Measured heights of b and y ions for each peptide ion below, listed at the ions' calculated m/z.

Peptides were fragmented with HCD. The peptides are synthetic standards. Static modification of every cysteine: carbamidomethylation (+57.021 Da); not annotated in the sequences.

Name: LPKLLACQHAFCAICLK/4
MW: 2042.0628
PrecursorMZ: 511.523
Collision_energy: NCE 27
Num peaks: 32
147.113 5 y1
211.144 3 b2
260.197 4 y2
267.159 2 y4^2
339.239 5 b3
354.536 1 b9^3
378.215 2 b10^3
382.693 1 y6^2
420.228 19 y3
427.238 1 b11^3
452.323 4 b4
531.300 3 b9^2
533.312 18 y4
560.276 2 y9^2
565.407 1 b5
566.818 7 b10^2
604.349 15 y5
611.649 10 y15^3
624.305 1 y10^2
640.353 13 b11^2
644.000 100 y16^3
704.320 10 y11^2
720.368 9 b12^2
739.839 12 y12^2
755.887 12 b13^2
764.379 7 y6
796.381 8 y13^2
812.429 1 b14^2
852.923 20 y14^2
911.448 4 y7
916.970 3 y15^2
982.485 3 y8

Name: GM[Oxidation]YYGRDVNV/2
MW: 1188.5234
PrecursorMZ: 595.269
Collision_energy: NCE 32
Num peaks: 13
118.086 6 y1
205.064 54 b2
232.129 13 y2
368.127 16 b3
430.174 1 b7^2
602.326 3 y5
659.347 47 y6
744.313 2 b6
822.410 59 y7
859.340 19 b7
958.409 14 b8
985.474 100 y8
1072.452 7 b9

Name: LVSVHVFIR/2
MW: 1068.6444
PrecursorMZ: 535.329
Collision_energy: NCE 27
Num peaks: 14
175.119 14 y1
213.160 32 b2
300.192 20 b3
336.203 23 y5^2
385.737 6 y6^2
429.253 72 y7^2
435.271 11 y3
478.787 40 y8^2
534.340 21 y4
536.319 9 b5
635.388 5 b6
671.399 100 y5
770.467 12 y6
857.499 73 y7

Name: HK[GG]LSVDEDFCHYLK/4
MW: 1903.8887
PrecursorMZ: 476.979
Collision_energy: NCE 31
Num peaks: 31
147.113 35 y1
165.101 2 b3^3
190.606 4 b2^2
247.148 3 b3^2
260.197 15 y2
280.663 2 y4^2
290.664 7 b4^2
340.198 3 b5^2
360.679 7 y5^2
380.204 8 b2
397.711 3 b6^2
409.510 2 y9^3
423.260 23 y3
434.213 24 y6^2
442.533 2 y10^3
491.726 35 y7^2
493.288 5 b3
556.247 30 y8^2
560.319 24 y4
580.320 13 b4
613.761 100 y9^2
663.295 16 y10^2
679.389 6 b5
706.811 7 y11^2
720.350 26 y5
763.353 5 y12^2
794.416 2 b6
867.418 22 y6
982.445 24 y7
1111.488 4 y8
1226.515 8 y9

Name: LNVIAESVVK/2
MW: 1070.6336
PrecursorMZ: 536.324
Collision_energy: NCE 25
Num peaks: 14
147.113 3 y1
228.134 100 b2
246.181 3 y2
327.203 53 b3
422.761 4 y8^2
432.282 5 y4
440.287 7 b4
479.782 2 y9^2
511.324 2 b5
561.324 12 y5
632.361 88 y6
745.445 100 y7
844.514 74 y8
958.557 18 y9

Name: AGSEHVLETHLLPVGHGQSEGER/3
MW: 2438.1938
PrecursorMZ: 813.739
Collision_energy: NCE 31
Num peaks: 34
175.119 7 y1
216.098 4 b3
361.183 7 y3
450.202 11 y8^2
478.713 10 y9^2
482.199 15 b5
490.226 3 y4
528.247 3 y10^2
531.254 71 b10^2
576.773 58 y11^2
581.268 17 b6
587.796 44 b11^2
633.315 17 y12^2
644.338 18 b12^2
689.857 3 y13^2
694.352 7 b7
758.387 7 y14^2
762.338 22 y7
808.911 6 y15^2
823.394 8 b8
873.432 4 y16^2
899.397 10 y8
924.442 15 b9
929.974 14 y17^2
956.418 22 y9
979.508 11 y18^2
1048.038 6 y19^2
1055.486 11 y10
1061.501 11 b10
1152.539 100 y11
1174.585 12 b11
1265.623 15 y12
1287.669 12 b12
1378.707 6 y13

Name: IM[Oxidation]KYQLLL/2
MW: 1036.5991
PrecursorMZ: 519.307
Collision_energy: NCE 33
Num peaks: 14
132.102 30 y1
245.186 48 y2
261.127 24 b2
340.675 7 b5^2
389.222 17 b3
397.217 44 b6^2
453.760 7 b7^2
486.329 2 y4
552.285 11 b4
680.344 59 b5
777.487 27 y6
793.428 100 b6
906.512 9 b7
924.522 26 y7

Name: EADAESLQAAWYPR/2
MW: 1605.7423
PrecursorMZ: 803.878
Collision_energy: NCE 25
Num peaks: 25
175.119 5 y1
201.087 12 b2
272.172 86 y2
316.114 29 b3
387.151 18 b4
435.235 100 y3
516.194 21 b5
603.226 12 b6
610.807 1 y10^2
621.314 57 y4
646.325 1 y11^2
692.352 58 y5
716.310 12 b7
763.389 74 y6
844.368 10 b8
891.447 87 y7
915.405 13 b9
986.443 16 b10
1004.531 37 y8
1091.563 87 y9
1172.522 12 b11
1220.606 35 y10
1291.643 12 y11
1335.585 7 b12
1406.670 8 y12

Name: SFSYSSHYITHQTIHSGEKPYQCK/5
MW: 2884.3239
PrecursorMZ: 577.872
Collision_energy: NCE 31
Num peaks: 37
147.113 37 y1
235.108 73 b2
307.143 36 y2
322.140 10 b3
348.163 33 y5^2
412.210 9 y6^2
435.202 9 y3
476.731 5 y7^2
483.238 8 y12^3
505.242 14 y8^2
525.924 12 y13^3
548.758 32 y9^2
571.611 24 y14^3
597.281 8 b15^3
598.265 21 y4
605.293 18 y15^3
617.288 40 y10^2
626.292 6 b16^3
642.988 11 y16^3
673.830 11 y11^2
695.318 100 y5
697.342 47 y17^3
724.354 41 y12^2
743.029 30 y18^3
772.039 34 y19^3
788.383 36 y13^2
801.050 83 y20^3
823.413 14 y6
855.404 13 y21^3
856.912 22 y14^2
907.436 24 y15^2
952.456 7 y7
963.978 18 y16^2
1009.477 17 y8
1045.510 20 y17^2
1096.509 19 y9
1233.568 11 y10

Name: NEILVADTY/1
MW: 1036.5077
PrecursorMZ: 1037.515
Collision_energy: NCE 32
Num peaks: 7
182.081 1 y1
244.093 62 b2
283.129 4 y2
357.177 100 b3
470.261 28 b4
569.329 5 b5
640.366 1 b6

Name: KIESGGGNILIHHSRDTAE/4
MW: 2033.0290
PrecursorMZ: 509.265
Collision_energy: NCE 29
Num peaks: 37
148.060 16 y1
219.098 2 y2
242.186 4 b2
286.656 2 b6^2
315.166 2 b7^2
371.229 10 b3
372.188 3 b8^2
393.535 2 y10^3
408.186 8 y7^2
428.730 2 b9^2
431.230 4 y11^3
458.261 4 b4
469.244 2 y12^3
476.715 42 y8^2
488.251 2 y13^3
507.259 3 y14^3
515.282 10 b5
526.266 1 y15^3
533.257 61 y9^2
555.276 2 y16^3
572.304 14 b6
589.799 100 y10^2
605.987 2 b17^3
629.325 18 b7
629.666 4 b18^3
646.341 31 y11^2
678.305 10 y6
703.363 9 y12^2
731.873 4 y13^2
743.368 37 b8
760.384 3 y14^2
788.895 2 y15^2
815.364 18 y7
832.411 2 y16^2
856.452 5 b9
952.423 5 y8
1065.507 1 y9

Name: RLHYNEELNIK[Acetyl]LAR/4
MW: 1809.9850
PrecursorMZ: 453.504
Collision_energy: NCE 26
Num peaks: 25
175.119 14 y1
180.124 3 y3^2
246.156 27 y2
265.176 10 y4^2
270.192 3 b2
321.719 16 y5^2
342.682 6 b5^2
359.240 100 y3
407.204 15 b6^2
407.251 10 b3
471.725 93 b7^2
528.267 50 b8^2
529.346 75 y4
570.315 7 b4
585.289 88 b9^2
641.831 45 b10^2
642.430 13 y5
684.358 4 b5
726.883 1 b11^2
756.473 2 y6
813.400 5 b6
942.443 17 b7
1055.527 9 b8
1169.570 9 b9
1282.654 3 b10

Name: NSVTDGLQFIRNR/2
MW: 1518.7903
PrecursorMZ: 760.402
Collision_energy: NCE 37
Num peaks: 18
175.119 16 y1
202.082 22 b2
289.162 7 y2
301.151 8 b3
402.198 2 b4
417.241 1 y6^2
473.783 2 y7^2
502.293 100 y8^2
574.247 1 b6
610.331 3 y10^2
659.865 3 y11^2
703.381 3 y12^2
705.415 3 y5
833.474 3 y6
1003.580 5 y8
1118.607 3 y9
1219.654 3 y10
1345.686 3 b12